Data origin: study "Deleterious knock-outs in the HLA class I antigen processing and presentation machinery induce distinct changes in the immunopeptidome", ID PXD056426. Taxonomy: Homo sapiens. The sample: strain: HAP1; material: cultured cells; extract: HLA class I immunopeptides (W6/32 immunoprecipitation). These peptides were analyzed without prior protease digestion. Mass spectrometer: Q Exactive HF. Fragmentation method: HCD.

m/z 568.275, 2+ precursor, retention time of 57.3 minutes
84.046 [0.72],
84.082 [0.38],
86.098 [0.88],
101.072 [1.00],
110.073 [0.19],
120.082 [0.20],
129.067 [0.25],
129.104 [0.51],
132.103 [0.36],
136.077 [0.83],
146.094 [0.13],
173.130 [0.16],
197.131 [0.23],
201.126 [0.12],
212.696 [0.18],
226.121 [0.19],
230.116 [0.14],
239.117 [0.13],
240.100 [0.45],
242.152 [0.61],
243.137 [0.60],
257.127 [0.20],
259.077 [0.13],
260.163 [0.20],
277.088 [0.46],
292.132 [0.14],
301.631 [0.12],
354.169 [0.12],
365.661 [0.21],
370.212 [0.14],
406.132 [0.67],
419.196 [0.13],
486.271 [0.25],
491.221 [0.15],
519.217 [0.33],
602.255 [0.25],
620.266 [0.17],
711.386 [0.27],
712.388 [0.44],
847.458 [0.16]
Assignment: M(ox)EEITQQQL
Confidence: very high
PTMs: oxidation on M1; Intensity explained: 52%; Protein: Serine/threonine-protein kinase mTOR (MTOR, P42345); Species: Homo sapiens; Neutral mass: 1134.535 Da
Fragment matches:
  101.072 Imm-Q
  86.098 Imm-L/I
  84.046 Imm-E-H2O
  406.132 b3
  242.152 y2-H2O
  243.137 y2-NH3
  277.088 b2
  132.103 y1
  519.217 b4
  602.255 b5-H2O
  260.163 y2
  620.266 b5
  491.221 a4
  370.212 y3-H2O
  259.077 b2-H2O